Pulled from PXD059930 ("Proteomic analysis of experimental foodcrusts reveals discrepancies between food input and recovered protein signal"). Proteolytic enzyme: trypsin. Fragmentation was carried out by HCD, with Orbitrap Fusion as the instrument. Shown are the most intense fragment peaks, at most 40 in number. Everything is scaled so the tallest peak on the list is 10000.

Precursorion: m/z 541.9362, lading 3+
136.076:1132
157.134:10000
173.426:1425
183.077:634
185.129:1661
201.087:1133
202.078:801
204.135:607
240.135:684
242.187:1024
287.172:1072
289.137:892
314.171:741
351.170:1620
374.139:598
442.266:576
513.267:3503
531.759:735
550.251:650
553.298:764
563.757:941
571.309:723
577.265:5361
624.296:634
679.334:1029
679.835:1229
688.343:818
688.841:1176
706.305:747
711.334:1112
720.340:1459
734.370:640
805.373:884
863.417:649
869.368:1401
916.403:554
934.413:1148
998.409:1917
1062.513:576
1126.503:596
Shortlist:
* AIEALKEYEPEM[Oxidation]GK | 98%
Modifications: oxidation on M12 | Elemental formula: C71H114N16O25S | Matched intensity: 83% | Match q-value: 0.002 | Neutral mass: 1622.787 Da | Residues the ladder does not order: A1-I2, A4-L5, P10-E11, G13-K14
Assignments:
136.076:1132 "immonium Y"
157.134:10000 "a2+"
173.426:1425 "?"
183.077:634 "int(EA-H2O)"
185.129:1661 "b2+"
201.087:1133 "int(EA)"
202.078:801 "?"
204.135:607 "y2+"
240.135:684 "?"
242.187:1024 "int(LK)"
287.172:1072 "y3-CH4SO+"
289.137:892 "y5++"
314.171:741 "b3+"
351.170:1620 "y3+"
374.139:598 "int(PEM[Oxidation])"
442.266:576 "int(EALK)"
513.267:3503 "y5-CH4SO+"
531.759:735 "y9-CH4SO++"
550.251:650 "int(KEYE)"
553.298:764 "?"
563.757:941 "y9++"
571.309:723 "?"
577.265:5361 "y5+"
624.296:634 "?"
679.334:1029 "?"
679.835:1229 "?"
688.343:818 "y12-CH4SO++"
688.841:1176 "y12-CH4SO++ M+1"
706.305:747 "y6+"
711.334:1112 "y12-H2O++"
720.340:1459 "y12++"
734.370:640 "?"
805.373:884 "y7-CH4SO+"
863.417:649 "?"
869.368:1401 "y7+"
916.403:554 "?"
934.413:1148 "y8-CH4SO+"
998.409:1917 "y8+"
1062.513:576 "y9-CH4SO+"
1126.503:596 "y9+"